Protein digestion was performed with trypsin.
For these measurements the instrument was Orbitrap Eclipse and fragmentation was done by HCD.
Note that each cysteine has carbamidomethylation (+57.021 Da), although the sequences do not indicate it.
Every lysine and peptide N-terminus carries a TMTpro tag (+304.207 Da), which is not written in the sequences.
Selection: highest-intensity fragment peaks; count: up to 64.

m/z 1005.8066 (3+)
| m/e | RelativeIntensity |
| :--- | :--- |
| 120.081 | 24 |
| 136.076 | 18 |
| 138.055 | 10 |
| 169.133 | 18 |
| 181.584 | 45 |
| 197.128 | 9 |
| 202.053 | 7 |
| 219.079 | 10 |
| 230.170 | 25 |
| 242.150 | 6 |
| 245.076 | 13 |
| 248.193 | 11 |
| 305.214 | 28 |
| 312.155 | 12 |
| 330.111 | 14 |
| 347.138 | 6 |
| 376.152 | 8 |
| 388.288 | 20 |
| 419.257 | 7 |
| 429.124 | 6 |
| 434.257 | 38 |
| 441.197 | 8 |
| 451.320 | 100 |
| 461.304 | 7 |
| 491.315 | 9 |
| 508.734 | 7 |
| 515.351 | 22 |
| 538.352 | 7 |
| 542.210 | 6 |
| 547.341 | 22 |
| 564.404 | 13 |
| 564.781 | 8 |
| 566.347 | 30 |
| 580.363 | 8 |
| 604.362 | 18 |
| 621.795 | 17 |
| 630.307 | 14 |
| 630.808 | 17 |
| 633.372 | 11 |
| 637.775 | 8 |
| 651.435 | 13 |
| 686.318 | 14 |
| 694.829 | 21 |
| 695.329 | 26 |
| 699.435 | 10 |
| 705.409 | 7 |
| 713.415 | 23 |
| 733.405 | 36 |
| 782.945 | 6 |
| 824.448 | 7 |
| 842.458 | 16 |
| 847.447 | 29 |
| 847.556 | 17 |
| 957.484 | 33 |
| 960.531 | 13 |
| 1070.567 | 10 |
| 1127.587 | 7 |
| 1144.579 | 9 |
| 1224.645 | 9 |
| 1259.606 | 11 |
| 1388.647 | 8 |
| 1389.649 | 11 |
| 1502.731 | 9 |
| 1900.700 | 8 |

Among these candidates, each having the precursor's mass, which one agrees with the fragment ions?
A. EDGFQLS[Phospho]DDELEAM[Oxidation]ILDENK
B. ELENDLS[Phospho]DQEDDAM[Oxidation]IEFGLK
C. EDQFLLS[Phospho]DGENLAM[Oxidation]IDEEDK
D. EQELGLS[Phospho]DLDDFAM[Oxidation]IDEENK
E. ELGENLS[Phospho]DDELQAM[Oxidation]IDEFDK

Answer: E
A count of matched b and y ions gives 2 for A, 4 for B, 5 for C, 2 for D and 12 for E.

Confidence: 0.99
Matched peaks:
- 451.320: y_1
- 566.347: y_2
- 713.415: y_3
- 842.458: y_4
- 957.484: y_5
- 1070.567: y_6
- 434.257: b_1
- 547.341: b_2
- 604.362: b_3
- 733.405: b_4
- 847.447: b_5
- 960.531: b_6
- 824.448: y_4-18
- 1224.645: y_8-64
- 1144.579: b_8-98
- 1259.606: b_9-98
- 1388.647: b_10-98
- 705.409: a_4
- 219.079: internal-AM[Oxidation]
- 242.150: internal-LQ
- 245.076: internal-DE
- 347.138: internal-QAM[Oxidation]
- 376.152: internal-M[Oxidation]ID
- 120.081: F immonium
- 305.214: tag ion
- 1389.649: b_10-98+i